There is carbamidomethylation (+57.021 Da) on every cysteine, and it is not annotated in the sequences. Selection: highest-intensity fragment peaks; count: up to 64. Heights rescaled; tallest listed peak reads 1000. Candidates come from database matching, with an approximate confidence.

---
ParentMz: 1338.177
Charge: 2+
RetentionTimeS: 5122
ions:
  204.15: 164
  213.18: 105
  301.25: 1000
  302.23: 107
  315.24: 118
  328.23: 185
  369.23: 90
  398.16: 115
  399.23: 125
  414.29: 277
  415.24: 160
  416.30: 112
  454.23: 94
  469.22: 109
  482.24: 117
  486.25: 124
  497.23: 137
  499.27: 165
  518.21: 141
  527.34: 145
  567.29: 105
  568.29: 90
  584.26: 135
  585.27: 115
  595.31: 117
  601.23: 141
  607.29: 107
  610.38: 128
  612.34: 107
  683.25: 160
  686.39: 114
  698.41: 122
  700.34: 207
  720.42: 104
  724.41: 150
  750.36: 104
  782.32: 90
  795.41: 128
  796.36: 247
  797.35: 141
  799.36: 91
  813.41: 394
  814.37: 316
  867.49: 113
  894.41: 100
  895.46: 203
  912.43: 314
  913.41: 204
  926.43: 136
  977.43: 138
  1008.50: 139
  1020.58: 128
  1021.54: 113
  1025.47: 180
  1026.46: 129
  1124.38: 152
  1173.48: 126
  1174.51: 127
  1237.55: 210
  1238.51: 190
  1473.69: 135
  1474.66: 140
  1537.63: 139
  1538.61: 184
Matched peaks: 204.15 -> y2, 301.25 -> y3, 414.29 -> y4, 724.41 -> y6, 1020.58 -> y9, 1537.63 -> y14, 1174.51 -> y22 2+, 213.18 -> b2, 328.23 -> b3, 399.23 -> b4, 527.34 -> b5, 584.26 -> b6, 698.41 -> b7, 813.41 -> b8, 912.43 -> b9, 1025.47 -> b10, 567.29 -> b6-NH3, 795.41 -> b8-H2O, 796.36 -> b8-NH3, 894.41 -> b9-H2O, 895.46 -> b9-NH3, 1008.50 -> b10-NH3, 499.27 -> a5, 797.35 -> b8-NH3 isotope, 913.41 -> b9 isotope, 1026.46 -> b10 isotope
First choice: IVDAQGNDVLIPGTDM(+15.99)PAQYFLPGK, probability 0.99
Intensity explained: 51%
Backbone bonds with an ion: 15 of 24
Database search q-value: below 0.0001
Measured neutral mass: 2674.339 Da
Residues whose order the peaks leave open: I1-V2, P12-M16, P17-Q19, Y20-F21, G24-K25

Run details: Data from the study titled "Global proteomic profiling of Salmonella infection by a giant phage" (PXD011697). Sampled organism(s): Salmonella phage SPN3US. The sample: material: cells; medium: M9CA medium with glucose. The peptides come from proteins digested with trypsin. Tandem mass spectra were obtained on Orbitrap Fusion Lumos. Fragments were measured at unit resolution, so match them within 0.5 m/z.